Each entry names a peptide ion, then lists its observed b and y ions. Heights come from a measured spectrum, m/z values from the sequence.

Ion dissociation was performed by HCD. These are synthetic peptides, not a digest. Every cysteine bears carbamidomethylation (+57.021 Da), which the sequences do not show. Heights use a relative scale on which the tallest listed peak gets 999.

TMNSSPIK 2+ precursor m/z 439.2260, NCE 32
> 147.113:201 y1
> 233.095:147 b2
> 260.197:50 y2
> 357.250:554 y3
> 388.702:17 y7^2+
> 444.282:141 y4
> 531.314:179 y5
> 645.357:999 y6
> 776.397:140 y7

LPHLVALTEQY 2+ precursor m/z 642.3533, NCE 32
> 182.081:999 y1
> 211.144:593 b2
> 310.140:300 y2
> 348.203:378 b3
> 461.287:323 b4
> 560.355:422 b5
> 631.393:867 b6
> 744.477:678 b7
> 845.524:312 b8
> 974.567:266 b9
> 1073.563:94 y9
> 1102.625:94 b10

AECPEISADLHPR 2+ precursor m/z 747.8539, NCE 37
> 175.119:171 y1
> 201.087:284 b2
> 272.172:570 y2
> 361.118:274 b3
> 398.209:13 y7^2+
> 409.231:180 y3
> 454.751:16 y8^2+
> 458.170:14 b4
> 522.315:856 y4
> 567.799:73 y10^2+
> 587.213:29 b5
> 637.342:192 y5
> 647.814:28 y11^2+
> 700.297:17 b6
> 708.379:245 y6
> 795.411:999 y7
> 908.495:527 y8
> 1037.537:266 y9
> 1134.590:953 y10
> 1294.621:68 y11

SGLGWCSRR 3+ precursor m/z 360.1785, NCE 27
> 145.061:95 b2
> 175.119:164 y1
> 209.630:8 y3^2+
> 258.145:16 b3
> 289.645:31 y4^2+
> 382.685:102 y5^2+
> 411.195:999 y6^2+
> 418.252:13 y3
> 467.737:433 y7^2+
> 496.248:467 y8^2+
> 501.246:18 b5
> 578.283:17 y4

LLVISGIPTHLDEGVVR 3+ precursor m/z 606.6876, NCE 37
> 175.119:135 y1
> 227.175:983 b2
> 274.187:35 y2
> 326.244:234 b3
> 430.277:143 y4
> 462.749:546 y8^2+
> 513.272:158 y9^2+
> 559.320:353 y5
> 561.799:802 y10^2+
> 618.341:28 y11^2+
> 646.852:19 y12^2+
> 674.347:288 y6
> 690.367:149 y13^2+
> 746.910:47 y14^2+
> 787.431:377 y7
> 924.490:190 y8
> 1025.537:142 y9
> 1122.590:999 y10
> 1292.696:30 y12
> 1379.728:63 y13

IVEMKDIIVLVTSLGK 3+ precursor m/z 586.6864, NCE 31
> 147.113:63 y1
> 204.134:203 y2
> 213.160:419 b2
> 317.218:129 y3
> 342.202:137 b3
> 359.229:13 y7^2+
> 404.250:235 y4
> 415.228:23 b7^2+
> 471.770:46 b8^2+
> 473.243:52 b4
> 505.298:684 y5
> 521.304:51 b9^2+
> 601.338:110 b5
> 604.366:999 y6
> 643.408:68 y12^2+
> 708.928:23 y13^2+
> 716.365:284 b6
> 717.451:978 y7
> 773.450:92 y14^2+
> 816.519:614 y8
> 822.984:104 y15^2+
> 829.449:830 b7
> 929.603:122 y9
> 942.533:604 b8
> 1041.601:319 b9
> 1154.685:45 b10
> 1157.714:83 y11

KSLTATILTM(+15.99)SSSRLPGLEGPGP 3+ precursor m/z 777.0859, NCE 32
> 116.071:693 y1
> 173.092:494 y2
> 216.134:45 b2
> 270.145:999 y3
> 327.166:488 y4
> 329.218:57 b3
> 430.266:47 b4
> 456.209:60 y5
> 501.303:116 b5
> 602.351:79 b6
> 715.435:171 b7
> 723.367:193 y8
> 747.403:118 b14^2+
> 803.945:113 b15^2+
> 828.519:89 b8
> 1030.556:119 b20^2+

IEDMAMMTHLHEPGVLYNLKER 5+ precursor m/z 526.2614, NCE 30
> 175.119:175 y1
> 243.134:369 b2
> 304.162:88 y2
> 330.195:53 y5^2+
> 358.161:167 b3
> 396.896:495 y10^3+
> 411.727:229 y6^2+
> 432.257:216 y3
> 468.269:296 y7^2+
> 485.597:80 y12^3+
> 517.803:151 y8^2+
> 523.291:46 y13^3+
> 545.341:159 y4
> 546.314:257 y9^2+
> 568.978:190 y14^3+
> 594.840:999 y10^2+
> 602.660:360 y15^3+
> 646.340:665 y16^3+
> 659.383:373 y5
> 690.020:591 y17^3+
> 713.699:728 y18^3+
> 727.891:157 y12^2+
> 757.380:128 y19^3+
> 784.433:89 y13^2+
> 822.447:440 y6
> 852.963:84 y14^2+
> 903.487:105 y15^2+
> 935.531:253 y7
> 969.007:57 y16^2+
> 1091.621:46 y9
> 1188.674:140 y10

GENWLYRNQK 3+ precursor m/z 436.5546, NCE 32
> 147.113:410 y1
> 187.071:900 b2
> 195.111:20 y3^2+
> 273.161:65 y4^2+
> 275.171:47 y2
> 354.693:739 y5^2+
> 389.214:116 y3
> 411.235:788 y6^2+
> 504.275:715 y7^2+
> 545.315:223 y4
> 561.296:776 y8^2+
> 581.275:64 b9^2+
> 625.817:13 y9^2+
> 708.379:996 y5
> 821.463:999 y6
> 1007.542:50 y7

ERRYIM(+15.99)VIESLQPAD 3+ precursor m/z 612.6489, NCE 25
> 134.045:12 y1
> 205.082:14 y2
> 302.135:426 y3
> 430.193:6 y4
> 539.297:2 b8^2+
> 603.819:24 b9^2+
> 647.335:73 b10^2+
> 703.877:134 b11^2+
> 767.906:999 b12^2+
> 851.951:4 b14^2+

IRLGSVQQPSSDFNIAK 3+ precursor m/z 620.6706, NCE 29
> 147.113:68 y1
> 218.150:53 y2
> 270.192:54 b2
> 313.703:92 b6^2+
> 331.234:18 y3
> 377.732:212 b7^2+
> 440.298:29 b4
> 441.761:131 b8^2+
> 445.277:55 y4
> 489.748:430 y9^2+
> 527.330:226 b5
> 592.345:97 y5
> 626.398:543 b6
> 707.372:80 y6
> 754.457:559 b7
> 794.404:173 y7
> 881.436:198 y8
> 882.516:393 b8
> 978.489:999 y9
> 1106.548:44 y10